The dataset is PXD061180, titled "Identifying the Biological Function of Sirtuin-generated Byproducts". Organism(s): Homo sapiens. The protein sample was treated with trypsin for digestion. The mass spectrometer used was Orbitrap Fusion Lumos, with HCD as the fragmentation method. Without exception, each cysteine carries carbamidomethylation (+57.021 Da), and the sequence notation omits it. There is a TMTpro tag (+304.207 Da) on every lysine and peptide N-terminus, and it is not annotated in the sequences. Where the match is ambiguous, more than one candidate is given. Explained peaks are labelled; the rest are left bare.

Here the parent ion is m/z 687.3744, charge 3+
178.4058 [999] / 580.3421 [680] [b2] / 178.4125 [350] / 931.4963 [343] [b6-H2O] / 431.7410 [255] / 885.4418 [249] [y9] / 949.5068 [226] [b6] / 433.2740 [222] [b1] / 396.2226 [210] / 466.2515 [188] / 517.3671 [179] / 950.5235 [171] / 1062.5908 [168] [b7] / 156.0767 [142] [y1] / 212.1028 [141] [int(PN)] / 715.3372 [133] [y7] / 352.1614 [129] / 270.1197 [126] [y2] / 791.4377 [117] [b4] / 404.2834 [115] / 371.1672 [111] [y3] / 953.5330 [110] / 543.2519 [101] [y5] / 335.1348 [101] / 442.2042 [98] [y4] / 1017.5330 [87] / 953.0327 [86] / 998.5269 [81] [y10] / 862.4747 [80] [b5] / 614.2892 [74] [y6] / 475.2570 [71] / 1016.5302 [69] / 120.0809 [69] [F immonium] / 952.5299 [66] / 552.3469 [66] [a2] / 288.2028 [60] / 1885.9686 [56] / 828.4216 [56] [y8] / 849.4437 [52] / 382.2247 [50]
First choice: QFPNASLIGLTATATNH (secure, 99%)
Elemental formula: C85[13C]7H147N23[15N]2O28
Precursor error: -0.4 ppm
Bond coverage: 15 of 16
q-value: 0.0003
Protein match: ATP-dependent DNA helicase Q1 (RECQL, P46063)
Neutral mass: 2059.101 Da
Residues the ladder does not order: P3-N4